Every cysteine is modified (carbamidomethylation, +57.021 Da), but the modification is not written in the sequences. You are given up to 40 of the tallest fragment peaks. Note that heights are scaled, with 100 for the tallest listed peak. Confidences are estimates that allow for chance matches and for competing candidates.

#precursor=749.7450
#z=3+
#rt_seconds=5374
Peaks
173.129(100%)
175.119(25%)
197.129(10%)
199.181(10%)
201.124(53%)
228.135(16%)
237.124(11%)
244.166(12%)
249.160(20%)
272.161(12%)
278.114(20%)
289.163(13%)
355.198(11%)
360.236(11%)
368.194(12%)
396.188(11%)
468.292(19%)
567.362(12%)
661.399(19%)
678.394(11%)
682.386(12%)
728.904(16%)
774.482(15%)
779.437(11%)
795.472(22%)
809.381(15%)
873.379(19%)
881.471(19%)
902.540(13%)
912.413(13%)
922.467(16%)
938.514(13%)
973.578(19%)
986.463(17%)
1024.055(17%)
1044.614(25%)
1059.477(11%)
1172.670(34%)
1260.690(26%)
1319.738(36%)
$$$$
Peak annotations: 173.129 is a2; 175.119 is y1; 201.124 is b2; 244.166 is a3; 272.161 is b3; 355.198 is b4-H2O; 360.236 is y3; 661.399 is y6; 728.904 is y13++; 774.482 is y7; 881.471 is y16++; 902.540 is y8; 973.578 is y9; 1024.055 is y19++; 1044.614 is y10; 1172.670 is y11; 1319.738 is y12
Top candidate: SIATLGFTHFQAAQLTTVGKR (prob. 0.99)
Modified residues: none; Bond coverage: 13 of 20; Taxon: Fusobacterium nucleatum

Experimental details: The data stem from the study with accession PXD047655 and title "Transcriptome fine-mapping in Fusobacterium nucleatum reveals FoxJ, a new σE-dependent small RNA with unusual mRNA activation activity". The sample originates from Fusobacterium nucleatum subsp. nucleatum ATCC 23726. The study maps transcript 5' and 3' ends in Fusobacterium nucleatum and characterises FoxJ, a sigma E-dependent small RNA. Proteomics compared cells overexpressing FoxJ from a plasmid with empty-plasmid controls, by analysis of an excised SDS gel band and by label-free total proteome analysis. Recorded for this sample: strain: ATCC 23726; material: cells; genome: NZ_CP028109.1. Protease used: trypsin. The fragmentation method was HCD, and the measurements were made on Orbitrap Fusion.